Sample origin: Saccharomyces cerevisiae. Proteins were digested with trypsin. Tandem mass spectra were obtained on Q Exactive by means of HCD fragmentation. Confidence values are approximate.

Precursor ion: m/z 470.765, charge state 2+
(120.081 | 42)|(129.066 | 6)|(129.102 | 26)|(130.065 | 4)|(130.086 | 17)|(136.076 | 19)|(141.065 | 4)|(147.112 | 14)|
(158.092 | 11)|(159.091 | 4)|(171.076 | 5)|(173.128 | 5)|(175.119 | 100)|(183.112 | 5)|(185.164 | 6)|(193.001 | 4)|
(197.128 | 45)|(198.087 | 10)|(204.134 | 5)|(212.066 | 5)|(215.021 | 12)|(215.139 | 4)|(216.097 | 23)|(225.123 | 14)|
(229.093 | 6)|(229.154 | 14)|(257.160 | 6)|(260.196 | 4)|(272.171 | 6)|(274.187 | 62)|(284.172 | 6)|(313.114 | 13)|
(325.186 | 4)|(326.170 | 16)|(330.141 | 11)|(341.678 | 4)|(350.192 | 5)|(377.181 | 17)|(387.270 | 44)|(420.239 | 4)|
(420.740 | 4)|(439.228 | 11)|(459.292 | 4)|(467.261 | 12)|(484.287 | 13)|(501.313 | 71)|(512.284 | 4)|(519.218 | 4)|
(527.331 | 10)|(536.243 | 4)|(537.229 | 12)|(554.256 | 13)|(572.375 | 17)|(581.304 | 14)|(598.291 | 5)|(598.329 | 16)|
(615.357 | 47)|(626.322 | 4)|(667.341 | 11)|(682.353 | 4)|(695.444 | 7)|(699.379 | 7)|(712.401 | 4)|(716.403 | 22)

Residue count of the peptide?
Number of residues: 8.

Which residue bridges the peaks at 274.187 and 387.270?
For a gap of 113.083, the match is leucine or isoleucine (L/I), with residue mass 113.084.

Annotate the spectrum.
y1 at 175.119, y2 at 274.187, y3 at 387.270, y4 at 501.313, y5 at 615.357, y6 at 716.403, b2 at 225.123, b3 at 326.170, b5 at 554.256, b6 at 667.341, y1-NH3 at 158.092, y2-NH3 at 257.160, y4-NH3 at 484.287, y5-NH3 at 598.329, y6-NH3 at 699.379, y6-NH3++ at 350.192, b5-H2O at 536.243, b5-NH3 at 537.229, a2 at 197.128, int. TN-H2O at 198.087, int. LT at 215.139, int. TN at 216.097, int. NN at 229.093, int. TNN at 330.141

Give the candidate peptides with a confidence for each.
1) (-17.03)-QLTNNLVR | 0.99

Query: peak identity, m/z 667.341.
Ion b6 is the peak at m/z 667.341: the first 6 residues (QLTNNL), charge 1+.

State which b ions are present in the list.
b2, b3, b5 and b6.